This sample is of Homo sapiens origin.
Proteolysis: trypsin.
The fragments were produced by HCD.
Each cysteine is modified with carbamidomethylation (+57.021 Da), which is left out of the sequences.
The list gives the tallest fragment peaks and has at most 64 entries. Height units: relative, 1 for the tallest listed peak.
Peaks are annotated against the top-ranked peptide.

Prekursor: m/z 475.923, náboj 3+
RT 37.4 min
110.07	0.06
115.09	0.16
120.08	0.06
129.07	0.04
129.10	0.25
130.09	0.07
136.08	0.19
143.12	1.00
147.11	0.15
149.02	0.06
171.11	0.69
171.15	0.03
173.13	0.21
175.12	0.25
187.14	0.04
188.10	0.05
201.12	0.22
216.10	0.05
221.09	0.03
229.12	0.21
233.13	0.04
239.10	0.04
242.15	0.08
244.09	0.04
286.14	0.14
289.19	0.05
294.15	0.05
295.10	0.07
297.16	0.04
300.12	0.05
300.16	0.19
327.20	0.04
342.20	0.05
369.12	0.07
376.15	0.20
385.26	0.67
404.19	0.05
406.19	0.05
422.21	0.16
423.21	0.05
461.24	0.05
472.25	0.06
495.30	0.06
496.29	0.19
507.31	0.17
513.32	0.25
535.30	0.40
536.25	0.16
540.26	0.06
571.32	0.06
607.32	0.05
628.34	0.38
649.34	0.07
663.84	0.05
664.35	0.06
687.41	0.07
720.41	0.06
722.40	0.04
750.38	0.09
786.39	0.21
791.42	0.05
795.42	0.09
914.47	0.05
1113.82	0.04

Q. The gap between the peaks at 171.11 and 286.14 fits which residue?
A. For a gap of 115.03, the match is aspartate (D), with residue mass 115.03.

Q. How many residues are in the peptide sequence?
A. 12 residues in total.

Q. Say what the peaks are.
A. 147.11 y1 +K, 294.15 y2 +M[Oxidation], 536.25 y4 +NQ, 649.34 y5 +I, 786.39 y6 +H, 663.84 y11^2, 171.11 b2 +VA, 286.14 b3 +D, 129.10 y1-H2O, 130.09 y1-NH3, 404.19 y3-H2O, 472.25 y4-CH4SO, 722.40 y6-CH4SO, 143.12 a2, 300.16 internal ADL, 342.20 internal DLL, 110.07 imm H, 664.35 y11^2 13C

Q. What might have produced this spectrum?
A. VADLLQHINQM[Oxidation]K (prob. 0.99)

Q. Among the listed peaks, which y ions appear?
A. y1, y2, y4, y5, y6 and y11.

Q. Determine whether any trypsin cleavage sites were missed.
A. Count: 0.